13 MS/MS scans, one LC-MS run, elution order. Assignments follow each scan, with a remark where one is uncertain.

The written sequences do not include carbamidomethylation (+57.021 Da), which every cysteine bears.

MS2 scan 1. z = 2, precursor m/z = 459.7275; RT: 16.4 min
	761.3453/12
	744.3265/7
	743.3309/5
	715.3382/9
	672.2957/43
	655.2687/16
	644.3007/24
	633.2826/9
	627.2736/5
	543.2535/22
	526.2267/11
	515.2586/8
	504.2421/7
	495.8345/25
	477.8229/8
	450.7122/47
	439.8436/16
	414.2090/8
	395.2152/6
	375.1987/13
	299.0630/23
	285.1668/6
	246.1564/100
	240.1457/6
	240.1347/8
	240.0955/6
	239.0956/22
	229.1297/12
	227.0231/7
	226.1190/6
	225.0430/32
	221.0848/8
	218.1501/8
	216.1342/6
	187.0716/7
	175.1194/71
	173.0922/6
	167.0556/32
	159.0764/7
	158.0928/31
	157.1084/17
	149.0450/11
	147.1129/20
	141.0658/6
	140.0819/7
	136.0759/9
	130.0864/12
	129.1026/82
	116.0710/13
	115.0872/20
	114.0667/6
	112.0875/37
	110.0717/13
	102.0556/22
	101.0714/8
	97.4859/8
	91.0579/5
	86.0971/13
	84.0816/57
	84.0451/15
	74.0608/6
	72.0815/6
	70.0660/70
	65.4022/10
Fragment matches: 175.1194 -> y1; 246.1564 -> y2; 375.1987 -> y3; 504.2421 -> y4; 633.2826 -> y5; 761.3453 -> y6; 285.1668 -> b2; 414.2090 -> b3; 543.2535 -> b4; 672.2957 -> b5; 743.3309 -> b6; 157.1084 -> y1-H2O; 158.0928 -> y1-NH3; 229.1297 -> y2-NH3; 526.2267 -> b4-NH3; 655.2687 -> b5-NH3; 515.2586 -> a4; 644.3007 -> a5; 715.3382 -> a6; 450.7122 -> precursor-NH3++; 84.0451 -> Imm-E-H2O; 101.0714 -> Imm-Q; 102.0556 -> Imm-E; 112.0875 -> Imm-R-NH3
Call: RQEEEAR via the M+1 peak
Confidence in the match: 0.98
Next best: none in contention
Formula: C35H60N14O15; Explained intensity: 47%; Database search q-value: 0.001

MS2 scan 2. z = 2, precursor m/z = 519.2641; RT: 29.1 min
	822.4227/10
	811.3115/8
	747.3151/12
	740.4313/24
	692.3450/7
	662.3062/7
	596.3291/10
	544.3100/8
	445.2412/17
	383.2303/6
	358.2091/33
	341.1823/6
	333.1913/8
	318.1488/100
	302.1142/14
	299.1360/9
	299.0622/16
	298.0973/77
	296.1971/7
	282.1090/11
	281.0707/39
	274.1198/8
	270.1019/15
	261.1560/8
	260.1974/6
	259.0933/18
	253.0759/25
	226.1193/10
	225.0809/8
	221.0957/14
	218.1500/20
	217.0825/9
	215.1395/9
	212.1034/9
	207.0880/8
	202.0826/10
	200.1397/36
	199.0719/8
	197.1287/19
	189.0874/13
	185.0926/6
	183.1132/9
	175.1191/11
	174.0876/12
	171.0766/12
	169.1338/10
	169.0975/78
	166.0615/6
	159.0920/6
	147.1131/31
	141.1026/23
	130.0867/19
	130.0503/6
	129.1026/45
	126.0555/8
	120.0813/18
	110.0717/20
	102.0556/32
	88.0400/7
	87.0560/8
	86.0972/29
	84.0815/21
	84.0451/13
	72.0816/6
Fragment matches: 147.1131 -> y1; 261.1560 -> y2; 358.2091 -> y3; 445.2412 -> y4; 544.3100 -> y5; 740.4313 -> y7; 298.0973 -> b2; 129.1026 -> y1-H2O; 130.0867 -> y1-NH3; 341.1823 -> y3-NH3; 662.3062 -> b6-H2O; 270.1019 -> a2; 296.1971 -> int. PVV; 299.1360 -> int. SPN; 383.2303 -> int. PVVS; 72.0816 -> Imm-V; 84.0815 -> Imm-K-NH3; 87.0560 -> Imm-N; 110.0717 -> Imm-H
Call: CHPVVSPNK
Confidence in the match: 0.99
Next best: none in contention
Formula: C44H72N14O13S; Error: +1.2 ppm; Explained intensity: 33%; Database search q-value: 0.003

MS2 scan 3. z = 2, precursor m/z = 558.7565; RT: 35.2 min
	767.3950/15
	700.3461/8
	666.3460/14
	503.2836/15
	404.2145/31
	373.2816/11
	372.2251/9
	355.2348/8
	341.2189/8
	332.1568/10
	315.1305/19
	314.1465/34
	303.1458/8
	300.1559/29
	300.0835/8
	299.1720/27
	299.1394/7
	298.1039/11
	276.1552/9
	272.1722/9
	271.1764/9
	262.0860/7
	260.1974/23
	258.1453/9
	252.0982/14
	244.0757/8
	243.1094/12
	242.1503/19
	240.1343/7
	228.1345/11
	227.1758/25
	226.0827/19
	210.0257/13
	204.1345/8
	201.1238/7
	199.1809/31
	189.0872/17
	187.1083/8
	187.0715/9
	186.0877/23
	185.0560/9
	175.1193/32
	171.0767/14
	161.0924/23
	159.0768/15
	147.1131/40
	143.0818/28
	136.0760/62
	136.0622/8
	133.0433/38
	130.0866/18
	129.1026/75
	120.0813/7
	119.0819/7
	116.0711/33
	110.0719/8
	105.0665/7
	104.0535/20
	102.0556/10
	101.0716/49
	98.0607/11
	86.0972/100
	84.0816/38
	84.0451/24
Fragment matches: 147.1131 -> y1; 276.1552 -> y2; 404.2145 -> y4; 503.2836 -> y5; 666.3460 -> y6; 767.3950 -> y7; 189.0872 -> b2; 129.1026 -> y1-H2O; 130.0866 -> y1-NH3; 258.1453 -> y2-H2O; 171.0767 -> b2-H2O; 161.0924 -> a2; 228.1345 -> int. VGA; 84.0451 -> Imm-E-H2O; 84.0816 -> Imm-K-NH3; 102.0556 -> Imm-E; 133.0433 -> Imm-C(cam); 136.0760 -> Imm-Y
Call: STCTYVGAEK via the M+1 peak
Confidence in the match: 0.99
Next best: none in contention
Formula: C46H74N12O18S; Explained intensity: 37%; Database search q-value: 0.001

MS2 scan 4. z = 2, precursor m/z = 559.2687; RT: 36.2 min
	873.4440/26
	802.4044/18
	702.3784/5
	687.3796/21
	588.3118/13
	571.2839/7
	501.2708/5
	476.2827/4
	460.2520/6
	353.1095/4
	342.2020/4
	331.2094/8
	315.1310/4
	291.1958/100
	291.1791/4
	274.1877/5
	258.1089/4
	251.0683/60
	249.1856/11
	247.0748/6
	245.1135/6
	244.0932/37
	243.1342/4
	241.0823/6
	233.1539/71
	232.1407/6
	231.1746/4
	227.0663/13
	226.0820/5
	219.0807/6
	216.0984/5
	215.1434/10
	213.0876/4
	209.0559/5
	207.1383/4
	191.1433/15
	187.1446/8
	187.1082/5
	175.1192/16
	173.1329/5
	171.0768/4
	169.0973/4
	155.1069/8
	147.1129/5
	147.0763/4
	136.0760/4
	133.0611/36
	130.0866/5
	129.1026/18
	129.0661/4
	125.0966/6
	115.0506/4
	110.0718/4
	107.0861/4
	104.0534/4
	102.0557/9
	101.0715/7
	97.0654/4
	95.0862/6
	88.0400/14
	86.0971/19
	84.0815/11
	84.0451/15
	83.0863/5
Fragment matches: 175.1192 -> y1; 232.1407 -> y2; 331.2094 -> y3; 460.2520 -> y4; 588.3118 -> y5; 687.3796 -> y6; 802.4044 -> y7; 873.4440 -> y8; 244.0932 -> b2; 315.1310 -> b3; 571.2839 -> y5-NH3; 226.0820 -> b2-H2O; 227.0663 -> b2-NH3; 88.0400 -> a1; 216.0984 -> a2; 84.0451 -> Imm-E-H2O; 101.0715 -> Imm-Q; 102.0557 -> Imm-E
Call: DQADVQEVGR via the M+1 peak
Confidence in the match: 0.99
Next best: none in contention
Formula: C44H73N15O19; Explained intensity: 30%; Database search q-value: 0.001

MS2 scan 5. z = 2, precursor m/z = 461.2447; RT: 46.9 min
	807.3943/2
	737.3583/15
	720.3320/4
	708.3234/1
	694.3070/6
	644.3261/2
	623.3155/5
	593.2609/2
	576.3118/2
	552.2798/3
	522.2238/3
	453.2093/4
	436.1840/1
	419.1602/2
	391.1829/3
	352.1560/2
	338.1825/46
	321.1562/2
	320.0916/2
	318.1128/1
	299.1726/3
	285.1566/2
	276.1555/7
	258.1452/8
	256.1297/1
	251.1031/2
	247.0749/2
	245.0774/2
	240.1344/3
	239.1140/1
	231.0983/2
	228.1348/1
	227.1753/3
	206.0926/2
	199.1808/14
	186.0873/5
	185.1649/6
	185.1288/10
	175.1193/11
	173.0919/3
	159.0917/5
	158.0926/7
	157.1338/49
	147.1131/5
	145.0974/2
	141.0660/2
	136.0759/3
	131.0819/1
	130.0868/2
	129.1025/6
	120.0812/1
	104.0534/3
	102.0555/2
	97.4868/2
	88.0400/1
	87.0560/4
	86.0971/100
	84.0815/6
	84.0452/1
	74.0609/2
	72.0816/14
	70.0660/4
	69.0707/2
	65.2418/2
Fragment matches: 147.1131 -> y1; 276.1555 -> y2; 391.1829 -> y3; 522.2238 -> y4; 593.2609 -> y5; 694.3070 -> y6; 807.3943 -> y7; 227.1753 -> b2; 129.1025 -> y1-H2O; 130.0868 -> y1-NH3; 258.1452 -> y2-H2O; 199.1808 -> a2; 318.1128 -> int. AMD; 419.1602 -> int. TAMD; 74.0609 -> Imm-T; 84.0452 -> Imm-E-H2O; 84.0815 -> Imm-K-NH3; 86.0971 -> Imm-L/I; 88.0400 -> Imm-D; 102.0555 -> Imm-E; 104.0534 -> Imm-M
Call: ILTAMDEK via the M+1 peak
Confidence in the match: 0.98
Next best: none in contention
Formula: C39H69N9O14S; Explained intensity: 42%; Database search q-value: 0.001

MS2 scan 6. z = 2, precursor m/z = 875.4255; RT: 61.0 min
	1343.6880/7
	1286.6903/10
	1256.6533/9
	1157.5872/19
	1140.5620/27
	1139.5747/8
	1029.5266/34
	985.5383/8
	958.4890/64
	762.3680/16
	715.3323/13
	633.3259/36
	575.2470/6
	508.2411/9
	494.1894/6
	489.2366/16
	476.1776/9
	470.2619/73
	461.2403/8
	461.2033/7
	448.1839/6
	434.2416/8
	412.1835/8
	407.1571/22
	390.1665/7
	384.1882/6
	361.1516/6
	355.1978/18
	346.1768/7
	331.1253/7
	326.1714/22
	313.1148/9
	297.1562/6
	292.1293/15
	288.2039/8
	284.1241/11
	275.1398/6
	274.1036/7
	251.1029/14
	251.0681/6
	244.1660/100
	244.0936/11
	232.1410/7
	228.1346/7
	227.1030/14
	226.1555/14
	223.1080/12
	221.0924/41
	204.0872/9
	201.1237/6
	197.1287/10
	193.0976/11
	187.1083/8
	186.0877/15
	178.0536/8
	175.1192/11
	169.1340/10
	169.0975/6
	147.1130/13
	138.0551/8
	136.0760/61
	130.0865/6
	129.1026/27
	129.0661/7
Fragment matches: nothing assigned
Call: no confident match

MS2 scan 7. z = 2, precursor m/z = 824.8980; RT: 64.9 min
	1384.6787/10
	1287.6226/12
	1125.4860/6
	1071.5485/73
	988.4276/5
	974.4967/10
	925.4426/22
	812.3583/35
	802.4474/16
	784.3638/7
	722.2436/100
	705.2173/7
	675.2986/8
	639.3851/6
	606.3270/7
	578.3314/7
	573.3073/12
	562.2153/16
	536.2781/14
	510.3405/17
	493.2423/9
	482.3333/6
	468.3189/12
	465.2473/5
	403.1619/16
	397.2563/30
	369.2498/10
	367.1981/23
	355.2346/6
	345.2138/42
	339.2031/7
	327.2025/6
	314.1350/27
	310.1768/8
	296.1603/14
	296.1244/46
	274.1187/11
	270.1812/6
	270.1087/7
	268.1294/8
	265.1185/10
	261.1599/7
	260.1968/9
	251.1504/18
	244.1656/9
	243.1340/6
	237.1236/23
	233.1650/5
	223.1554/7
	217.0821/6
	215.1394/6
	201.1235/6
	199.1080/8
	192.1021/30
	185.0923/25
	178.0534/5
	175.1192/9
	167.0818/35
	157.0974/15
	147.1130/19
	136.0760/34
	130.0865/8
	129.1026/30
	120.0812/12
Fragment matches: nothing assigned
Call: not identified

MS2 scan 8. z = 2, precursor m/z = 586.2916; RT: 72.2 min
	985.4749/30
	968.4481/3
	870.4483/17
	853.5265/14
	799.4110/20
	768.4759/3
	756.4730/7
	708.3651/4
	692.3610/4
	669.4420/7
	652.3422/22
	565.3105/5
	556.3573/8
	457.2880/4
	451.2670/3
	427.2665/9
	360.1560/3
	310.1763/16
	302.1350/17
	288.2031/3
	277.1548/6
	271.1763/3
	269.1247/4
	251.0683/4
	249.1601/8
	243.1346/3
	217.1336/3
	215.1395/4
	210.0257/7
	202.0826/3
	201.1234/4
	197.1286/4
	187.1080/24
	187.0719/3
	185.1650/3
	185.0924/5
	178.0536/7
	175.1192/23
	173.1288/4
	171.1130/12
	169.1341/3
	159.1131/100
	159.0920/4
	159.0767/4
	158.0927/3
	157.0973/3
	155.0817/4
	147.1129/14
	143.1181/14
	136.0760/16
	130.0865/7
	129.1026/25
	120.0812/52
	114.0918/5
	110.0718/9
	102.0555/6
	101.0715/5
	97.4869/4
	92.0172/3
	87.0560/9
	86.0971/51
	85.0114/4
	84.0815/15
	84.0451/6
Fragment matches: nothing assigned
Call: not identified

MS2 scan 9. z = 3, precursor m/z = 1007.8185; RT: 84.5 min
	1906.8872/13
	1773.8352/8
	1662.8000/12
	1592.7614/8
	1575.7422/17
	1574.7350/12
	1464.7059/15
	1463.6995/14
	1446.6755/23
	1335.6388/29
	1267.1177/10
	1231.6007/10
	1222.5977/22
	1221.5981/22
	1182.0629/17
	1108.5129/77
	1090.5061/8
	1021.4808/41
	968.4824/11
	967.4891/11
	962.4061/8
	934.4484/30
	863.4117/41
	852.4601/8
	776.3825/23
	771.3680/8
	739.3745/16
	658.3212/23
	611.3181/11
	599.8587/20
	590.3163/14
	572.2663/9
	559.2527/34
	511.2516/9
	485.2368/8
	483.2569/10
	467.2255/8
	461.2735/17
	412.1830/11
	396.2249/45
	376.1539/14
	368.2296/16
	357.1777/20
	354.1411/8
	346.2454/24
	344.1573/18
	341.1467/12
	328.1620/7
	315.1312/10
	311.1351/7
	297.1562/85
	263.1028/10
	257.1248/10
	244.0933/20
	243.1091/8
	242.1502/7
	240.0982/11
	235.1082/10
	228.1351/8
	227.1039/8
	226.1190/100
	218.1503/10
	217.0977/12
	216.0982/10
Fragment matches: 218.1503 -> y2; 346.2454 -> y3; 461.2735 -> y4; 590.3163 -> y5; 776.3825 -> y7; 863.4117 -> y8; 934.4484 -> y9; 1021.4808 -> y10; 1108.5129 -> y11; 1221.5981 -> y12; 1267.1177 -> y24++; 263.1028 -> b2; 1090.5061 -> y11-H2O; 235.1082 -> a2; 216.0982 -> int. ASG; 315.1312 -> int. DQA; 328.1620 -> int. QAQ; 344.1573 -> int. SQQ; 357.1777 -> int. QLD; 485.2368 -> int. QQLD; 1222.5977 -> y12 iso1
Call: FDPQ(+0.98)VVSQQLDQAQQSLSSASGEEDKAK
Confidence in the match: 0.35
Next best: FDPQVVSQQLDQAQQSLSSASGEEDKAK via the M+1 peak (0.15); FDPQVVSQQLDQAQ(+0.98)QSLSSASGEEDKAK (0.10); FDPQVVSQ(+0.98)QLDQAQQSLSSASGEEDKAK (0.05)
The extra dalton could be deamidation or an isotope peak.

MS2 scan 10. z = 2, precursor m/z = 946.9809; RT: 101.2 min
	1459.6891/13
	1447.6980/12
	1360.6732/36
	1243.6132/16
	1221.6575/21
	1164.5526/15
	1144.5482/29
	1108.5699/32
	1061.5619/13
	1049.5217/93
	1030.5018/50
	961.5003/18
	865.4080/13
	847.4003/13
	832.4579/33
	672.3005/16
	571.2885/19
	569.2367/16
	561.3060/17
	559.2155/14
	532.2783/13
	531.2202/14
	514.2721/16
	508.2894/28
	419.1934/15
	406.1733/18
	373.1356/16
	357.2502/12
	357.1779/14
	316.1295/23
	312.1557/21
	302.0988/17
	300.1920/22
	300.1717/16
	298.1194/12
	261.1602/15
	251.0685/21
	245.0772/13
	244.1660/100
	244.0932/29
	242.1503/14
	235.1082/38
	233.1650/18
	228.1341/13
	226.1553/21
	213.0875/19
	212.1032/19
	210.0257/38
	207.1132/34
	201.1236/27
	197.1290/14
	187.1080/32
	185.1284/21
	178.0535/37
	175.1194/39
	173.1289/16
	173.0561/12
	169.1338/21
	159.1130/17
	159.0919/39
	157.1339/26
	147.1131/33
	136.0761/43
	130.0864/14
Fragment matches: 147.1131 -> y1; 244.1660 -> y2; 357.2502 -> y3; 832.4579 -> y8; 961.5003 -> y9; 1108.5699 -> y10; 1221.6575 -> y11; 185.1284 -> b2; 242.1503 -> b3; 357.1779 -> b4; 672.3005 -> b6; 130.0864 -> y1-NH3; 226.1553 -> y2-H2O; 157.1339 -> a2; 244.0932 -> int. AGD; 302.0988 -> int. GDE; 373.1356 -> int. AGDE; 419.1934 -> int. P(+15.99)GTF; 532.2783 -> int. P(+15.99)GTFI; 159.0919 -> Imm-W
Call: IAGDEWLFEGP(+15.99)GTFIPK
Confidence in the match: 0.70
Next best: none in contention

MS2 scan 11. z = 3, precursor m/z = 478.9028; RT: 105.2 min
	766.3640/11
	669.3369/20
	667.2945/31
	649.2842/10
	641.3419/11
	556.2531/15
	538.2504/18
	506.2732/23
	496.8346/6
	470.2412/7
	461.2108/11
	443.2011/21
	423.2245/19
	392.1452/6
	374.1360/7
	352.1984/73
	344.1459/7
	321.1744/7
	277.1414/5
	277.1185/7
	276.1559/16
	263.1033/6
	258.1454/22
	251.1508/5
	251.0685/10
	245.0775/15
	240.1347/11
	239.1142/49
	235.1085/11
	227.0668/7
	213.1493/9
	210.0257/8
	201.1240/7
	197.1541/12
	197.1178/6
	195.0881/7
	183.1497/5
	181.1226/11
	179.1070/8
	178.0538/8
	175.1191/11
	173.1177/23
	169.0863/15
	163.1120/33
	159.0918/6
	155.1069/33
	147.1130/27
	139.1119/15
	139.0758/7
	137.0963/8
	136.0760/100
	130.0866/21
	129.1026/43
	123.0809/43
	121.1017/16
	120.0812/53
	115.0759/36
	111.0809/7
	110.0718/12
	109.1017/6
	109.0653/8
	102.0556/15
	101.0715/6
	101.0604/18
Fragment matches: nothing assigned
Call: not identified

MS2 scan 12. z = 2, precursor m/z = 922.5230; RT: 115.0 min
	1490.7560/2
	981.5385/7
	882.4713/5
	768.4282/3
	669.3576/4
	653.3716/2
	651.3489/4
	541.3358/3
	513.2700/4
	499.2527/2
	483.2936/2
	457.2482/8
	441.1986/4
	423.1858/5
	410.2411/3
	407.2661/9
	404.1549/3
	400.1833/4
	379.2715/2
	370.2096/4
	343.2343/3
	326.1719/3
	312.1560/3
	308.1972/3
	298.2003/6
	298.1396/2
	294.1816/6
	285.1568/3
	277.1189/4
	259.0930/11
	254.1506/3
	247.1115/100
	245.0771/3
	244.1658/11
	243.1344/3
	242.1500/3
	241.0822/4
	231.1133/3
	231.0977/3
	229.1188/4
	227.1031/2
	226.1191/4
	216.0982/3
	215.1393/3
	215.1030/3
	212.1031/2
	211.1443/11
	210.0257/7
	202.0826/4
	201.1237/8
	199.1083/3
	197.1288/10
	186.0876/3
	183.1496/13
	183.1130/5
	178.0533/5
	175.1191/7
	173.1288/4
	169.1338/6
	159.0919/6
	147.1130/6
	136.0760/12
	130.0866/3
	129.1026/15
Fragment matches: 247.1115 -> y2; 457.2482 -> y4; 653.3716 -> y6; 215.1030 -> b2; 499.2527 -> b5; 669.3576 -> b7; 768.4282 -> b8; 882.4713 -> b9; 981.5385 -> b10; 651.3489 -> b7-H2O; 285.1568 -> int. VGQ; 294.1816 -> int. PVP; 308.1972 -> int. PIP; 370.2096 -> int. GVNV; 400.1833 -> int. DVGQ; 407.2661 -> int. VPIP; 410.2411 -> int. VNVP
Call: VDVGQIGVNVPIPVPLPM
Confidence in the match: 0.99
Next best: none in contention
Formula: C85H142N20O23S; Error: +2.0 ppm; Explained intensity: 42%; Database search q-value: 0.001

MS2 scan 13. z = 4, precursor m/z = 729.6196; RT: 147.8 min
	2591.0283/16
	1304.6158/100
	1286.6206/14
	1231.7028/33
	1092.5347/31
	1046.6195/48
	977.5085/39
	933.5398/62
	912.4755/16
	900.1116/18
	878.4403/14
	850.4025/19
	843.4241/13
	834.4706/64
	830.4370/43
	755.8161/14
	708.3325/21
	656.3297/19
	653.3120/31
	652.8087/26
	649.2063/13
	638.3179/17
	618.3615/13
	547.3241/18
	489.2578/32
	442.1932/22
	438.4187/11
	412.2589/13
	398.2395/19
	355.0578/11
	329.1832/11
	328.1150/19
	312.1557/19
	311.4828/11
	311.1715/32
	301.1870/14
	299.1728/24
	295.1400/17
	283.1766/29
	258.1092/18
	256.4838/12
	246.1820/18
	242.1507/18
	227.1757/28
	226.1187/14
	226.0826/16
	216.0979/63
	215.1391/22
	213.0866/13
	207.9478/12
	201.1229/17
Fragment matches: 246.1820 -> y2; 618.3615 -> y5; 830.4370 -> y7; 977.5085 -> y8; 489.2578 -> y8++; 216.0979 -> b2; 329.1832 -> b3; 311.1715 -> b3-H2O; 312.1557 -> b3-NH3; 301.1870 -> a3
Call: NTLPSNETLKQELQPDEFPDRSEVK via the M+1 peak
Confidence in the match: 0.90
Next best: none in contention
Formula: C125H200N34O46; Explained intensity: 23%; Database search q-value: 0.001

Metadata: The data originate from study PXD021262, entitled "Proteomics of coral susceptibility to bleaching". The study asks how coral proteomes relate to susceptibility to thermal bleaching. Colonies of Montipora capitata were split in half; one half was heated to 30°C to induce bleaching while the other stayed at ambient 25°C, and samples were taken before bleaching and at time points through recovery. Sample details: organism: Montipora capitata; material: coral tissue and skeletal matrix. The digesting enzyme was trypsin. Instrument: Q Exactive, HCD.